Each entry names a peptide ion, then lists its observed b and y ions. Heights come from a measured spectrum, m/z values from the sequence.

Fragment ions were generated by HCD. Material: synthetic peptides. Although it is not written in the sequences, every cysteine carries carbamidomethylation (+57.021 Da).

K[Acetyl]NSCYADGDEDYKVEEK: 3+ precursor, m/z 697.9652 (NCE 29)
147.113  19 (y1)
276.155  25 (y2)
285.156  49 (b2)
372.188  19 (b3)
398.216  16 (y6++)
405.198  13 (y3)
504.266  23 (y4)
520.251  17 (y8++)
532.218  14 (b4)
577.764  4 (y9++)
606.275  31 (y10++)
632.361  13 (y5)
663.788  20 (y11++)
695.282  6 (b5)
699.307  42 (y12++)
780.839  38 (y13++)
795.425  23 (y6)
860.854  29 (y14++)
904.370  100 (y15++)
910.452  14 (y7)
961.391  34 (y16++)
1039.494  6 (y8)
1211.543  20 (y10)
1326.570  21 (y11)
1397.607  17 (y12)

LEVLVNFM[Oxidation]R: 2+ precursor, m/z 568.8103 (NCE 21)
175.119  4 (y1)
243.134  100 (b2)
322.154  5 (y2)
342.202  61 (b3)
398.213  2 (y6++)
447.747  38 (y7++)
455.286  30 (b4)
469.223  10 (y3)
512.268  5 (y8++)
554.355  20 (b5)
583.266  63 (y4)
668.398  3 (b6)
682.334  69 (y5)
795.418  62 (y6)
815.466  1 (b7)
894.487  68 (y7)
962.502  1 (b8)
1023.529  4 (y8)

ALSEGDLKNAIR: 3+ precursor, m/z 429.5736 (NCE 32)
175.119  30 (y1)
185.128  30 (b2)
272.160  1 (b3)
288.203  8 (y2)
301.193  9 (y5++)
357.735  29 (y6++)
359.240  17 (y3)
415.248  6 (y7++)
443.759  46 (y8++)
473.283  74 (y4)
508.280  18 (y9++)
551.796  100 (y10++)
601.378  55 (y5)
608.338  6 (y11++)
714.462  37 (y6)
829.489  11 (y7)
886.510  54 (y8)
1015.553  4 (y9)
1102.585  2 (y10)

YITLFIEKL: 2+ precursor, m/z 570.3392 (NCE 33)
132.102  5 (y1)
260.197  44 (y2)
277.155  48 (b2)
378.202  20 (b3)
389.239  33 (y3)
502.324  23 (y4)
638.355  3 (b5)
649.392  46 (y5)
751.439  1 (b6)
762.476  16 (y6)
863.524  100 (y7)
880.482  1 (b7)
976.608  10 (y8)

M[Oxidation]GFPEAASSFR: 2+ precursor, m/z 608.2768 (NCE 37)
175.119  8 (y1)
205.064  34 (b2)
322.187  2 (y2)
352.133  35 (b3)
409.219  2 (y3)
432.714  6 (y8++)
496.251  5 (y4)
567.289  7 (y5)
638.326  23 (y6)
767.368  12 (y7)
864.421  100 (y8)
1011.489  3 (y9)
1068.511  3 (y10)

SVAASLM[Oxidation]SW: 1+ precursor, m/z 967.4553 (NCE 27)
187.108  5 (b2)
205.097  3 (y1)
258.145  20 (b3)
292.129  9 (y2)
329.182  19 (b4)
416.214  22 (b5)
439.165  100 (y3)
529.298  29 (b6)
552.249  38 (y4)
639.281  29 (y5)
676.333  32 (b7)
710.318  27 (y6)
763.365  32 (b8)
781.355  35 (y7)

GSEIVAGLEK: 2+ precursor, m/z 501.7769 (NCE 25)
145.061  15 (b2)
147.113  4 (y1)
274.103  38 (b3)
276.155  7 (y2)
308.687  5 (y6++)
365.229  2 (y7++)
387.187  21 (b4)
389.239  3 (y3)
429.750  4 (y8++)
446.261  31 (y4)
473.266  2 (y9++)
486.256  8 (b5)
517.298  62 (y5)
557.293  4 (b6)
616.366  100 (y6)
729.451  50 (y7)
858.493  15 (y8)

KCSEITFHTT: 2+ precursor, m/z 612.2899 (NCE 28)
120.066  6 (y1)
221.113  20 (y2)
289.133  15 (b2)
358.172  37 (y3)
376.165  3 (b3)
502.237  81 (b8++)
505.241  9 (y4)
548.242  2 (y9++)
552.761  100 (b9++)
606.288  23 (y5)
618.292  12 (b5)
848.415  18 (y7)
866.408  61 (b7)
935.447  32 (y8)
1003.467  18 (b8)
1095.478  42 (y9)

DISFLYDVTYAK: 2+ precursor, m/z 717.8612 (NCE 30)
147.113  13 (y1)
218.150  23 (y2)
229.118  68 (b2)
316.150  33 (b3)
381.213  20 (y3)
463.219  17 (b4)
482.261  28 (y4)
576.303  8 (b5)
581.329  18 (y5)
696.356  38 (y6)
859.420  100 (y7)
972.504  75 (y8)
1119.572  30 (y9)
1206.604  63 (y10)

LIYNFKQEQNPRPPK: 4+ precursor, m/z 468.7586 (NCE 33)
147.113  9 (y1)
171.113  1 (y3++)
227.175  25 (b2)
244.166  14 (y2)
249.163  37 (y4++)
297.690  16 (y5++)
341.218  44 (y3)
354.711  4 (y6++)
418.741  2 (y7++)
456.918  5 (y11+++)
483.262  4 (y8++)
494.932  9 (y12+++)
497.319  7 (y4)
547.291  20 (y9++)
549.286  33 (y13+++)
586.981  6 (y14+++)
594.372  100 (y5)
611.339  43 (y10++)
639.828  2 (b10++)
684.873  53 (y11++)
688.354  2 (b11++)
708.415  35 (y6)
741.894  59 (y12++)
823.426  26 (y13++)
836.474  16 (y7)
965.516  17 (y8)
1093.575  21 (y9)
1221.670  3 (y10)